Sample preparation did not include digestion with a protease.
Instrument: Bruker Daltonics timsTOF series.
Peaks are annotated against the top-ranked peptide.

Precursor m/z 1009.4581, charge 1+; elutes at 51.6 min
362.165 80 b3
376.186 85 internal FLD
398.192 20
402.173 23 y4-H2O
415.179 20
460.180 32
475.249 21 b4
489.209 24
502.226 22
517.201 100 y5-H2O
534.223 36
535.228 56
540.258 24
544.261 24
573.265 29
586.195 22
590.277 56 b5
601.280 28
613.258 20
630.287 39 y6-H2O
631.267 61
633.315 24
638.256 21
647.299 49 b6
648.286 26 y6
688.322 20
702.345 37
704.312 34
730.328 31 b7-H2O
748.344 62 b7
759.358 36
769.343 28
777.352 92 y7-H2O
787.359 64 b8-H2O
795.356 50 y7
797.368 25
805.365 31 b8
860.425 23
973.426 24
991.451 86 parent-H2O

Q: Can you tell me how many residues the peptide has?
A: 9 amino acid residues.

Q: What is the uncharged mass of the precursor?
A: 1008.451 Da [(m/z − 1.00728) × 1].

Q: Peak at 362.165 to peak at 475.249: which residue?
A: Subtraction gives 113.084, which matches the residue mass of leucine or isoleucine (L/I) (113.084).

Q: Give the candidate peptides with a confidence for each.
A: DVFLDGTGW [almost certain, 99%]

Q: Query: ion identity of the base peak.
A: m/z 517.201 is labelled y5-H2O, which refers to the last 5 residues (DGTGW), charge 1+ after loss of water.

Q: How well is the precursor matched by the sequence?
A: Since the calculated m/z is 1009.4625, the error works out to -4.4 ppm.

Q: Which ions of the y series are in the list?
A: y6 and y7.

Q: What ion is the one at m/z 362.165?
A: m/z 362.165, ion b3, the first 3 residues (DVF), charge 1+.